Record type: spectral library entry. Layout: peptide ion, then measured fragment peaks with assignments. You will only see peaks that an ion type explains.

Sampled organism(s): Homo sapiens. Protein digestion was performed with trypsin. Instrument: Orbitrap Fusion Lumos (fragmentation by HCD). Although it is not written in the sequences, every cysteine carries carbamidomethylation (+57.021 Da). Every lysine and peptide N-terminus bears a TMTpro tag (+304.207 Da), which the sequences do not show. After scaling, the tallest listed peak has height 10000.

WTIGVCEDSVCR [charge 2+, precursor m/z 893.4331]
(175.119 1760) <y1>
(305.214 1719) <cleaved tag>
(318.122 1651) <y2-NH3>
(335.149 521) <y2>
(405.107 555) <internal-CED>
(434.217 376) <y3>
(463.299 2673) <a1>
(491.293 3959) <b1>
(521.249 10000) <y4>
(574.331 606) <b2-H2O>
(592.341 2480) <b2>
(636.276 1634) <y5>
(705.426 1996) <b3>
(762.447 2383) <b4>
(861.515 1922) <b5>
(884.427 1036) <precursor-H2O++>
(925.349 1593) <y7>
(1021.545 582) <b6>
(1024.418 522) <y8>
(1064.414 518) <y9-NH3>
(1081.438 4116) <y9>
(1150.590 540) <b7>
(1194.522 3059) <y10>
(1265.615 2126) <b8>
(1277.560 560) <y11-H2O>
(1295.570 5629) <y11>
(1334.636 391) <b9-H2O>
(1352.647 606) <b9>
Reliability: 0.99

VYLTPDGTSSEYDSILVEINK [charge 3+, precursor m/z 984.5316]
(305.214 829) <cleaved tag>
(404.283 1715) <b1>
(451.320 2438) <y1>
(565.363 4799) <y2>
(567.346 980) <b2>
(678.447 2807) <y3>
(680.430 3203) <b3>
(781.477 10000) <b4>
(807.489 4675) <y4>
(906.558 2850) <y5>
(993.557 1575) <b6>
(1019.641 2349) <y6>
(1151.626 1493) <b8>
(1238.658 1150) <b9>
(1454.731 1280) <b11>
Reliability: 0.99

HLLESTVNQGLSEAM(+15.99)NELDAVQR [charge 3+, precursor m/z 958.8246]
(175.119 3328) <y1>
(243.108 1855) <internal-NQ>
(278.182 1513) <b2++>
(286.151 940) <y2-NH3>
(300.130 1707) <internal-NQG>
(303.177 4680) <y2>
(334.724 1958) <b3++>
(399.245 9616) <b4++>
(402.245 2739) <y3>
(414.278 828) <a1>
(433.756 2607) <b5-H2O++>
(442.273 6408) <b1>
(442.761 2438) <b5++>
(473.282 10000) <y4>
(484.280 8863) <b6-H2O++>
(493.285 1711) <b6++>
(533.815 2669) <b7-H2O++>
(555.357 5542) <b2>
(588.309 4326) <y5>
(599.841 2901) <b8++>
(655.357 1410) <b9-NH3++>
(663.870 3306) <b9++>
(668.441 5173) <b3>
(683.870 2933) <b10-NH3++>
(692.381 5828) <b10++>
(701.393 4047) <y6>
(783.933 1077) <b12-NH3++>
(797.484 5907) <b4>
(830.436 2014) <y7>
(866.505 1098) <b5-H2O>
(884.516 2622) <b5>
(944.479 5328) <y8>
(967.553 3927) <b6-H2O>
(985.564 3159) <b6>
(1027.516 3919) <y9-CH4SO>
(1066.622 3739) <b7-H2O>
(1084.633 3631) <b7>
(1091.515 2690) <y9>
(1098.553 4770) <y10-CH4SO>
(1162.551 3336) <y10>
(1198.675 3208) <b8>
(1227.596 2812) <y11-CH4SO>
(1291.594 2133) <y11>
(1314.628 6615) <y12-CH4SO>
(1326.736 958) <b9>
(1378.626 4533) <y12>
(1383.753 1015) <b10>
(1427.712 1079) <y13-CH4SO>
(1484.735 2108) <y14-CH4SO>
(1485.735 2169) <y14-CH4SO 13C>
(1496.840 884) <b11>
(1548.732 1378) <y14>
(1549.735 1917) <y14 13C>
Reliability: 0.99

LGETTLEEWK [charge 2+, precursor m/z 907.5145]
(305.214 4078) <cleaved tag>
(390.304 2540) <a1>
(418.298 7512) <b1>
(451.320 7772) <y1>
(475.320 1816) <b2>
(576.367 1187) <a3>
(604.362 4752) <b3>
(637.399 8239) <y2>
(677.415 473) <a4>
(705.410 2807) <b4>
(748.432 1164) <y3-H2O>
(766.441 5349) <y3>
(778.463 613) <a5>
(788.447 1370) <b5-H2O>
(806.457 4507) <b5>
(877.473 515) <y4-H2O>
(891.545 1201) <a6>
(895.484 5298) <y4>
(898.508 2880) <precursor-H2O++>
(901.530 1543) <b6-H2O>
(919.541 4105) <b6>
(1008.567 3313) <y5>
(1020.589 654) <a7>
(1048.584 7825) <b7>
(1109.615 2986) <y6>
(1149.630 1017) <a8>
(1159.615 674) <b8-H2O>
(1177.625 10000) <b8>
(1192.650 565) <y7-H2O>
(1210.663 3440) <y7>
(1335.710 1978) <a9>
(1339.706 770) <y8>
(1363.705 3236) <b9>
(1378.712 552) <y9-H2O>
(1396.726 5127) <y9>
Reliability: 0.99

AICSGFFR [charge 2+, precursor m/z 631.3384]
(120.081 8902) <F immonium>
(158.092 2093) <y1-NH3>
(175.119 10000) <y1>
(305.160 4347) <y2-NH3>
(305.214 1661) <cleaved tag>
(322.187 1082) <y2>
(348.257 1283) <a1>
(376.252 5152) <b1>
(452.159 1346) <internal-CSGF>
(452.229 1248) <y3-NH3>
(489.335 3796) <b2>
(526.277 2116) <y4>
(613.309 1789) <y5>
(622.333 1470) <precursor-H2O++>
(649.366 1703) <b3>
(736.398 1423) <b4>
(756.312 1583) <y6-NH3>
(773.339 2682) <y6>
(793.419 8404) <b5>
(886.423 3888) <y7>
(912.492 3607) <a6>
(940.487 5789) <b6>
Reliability: 0.99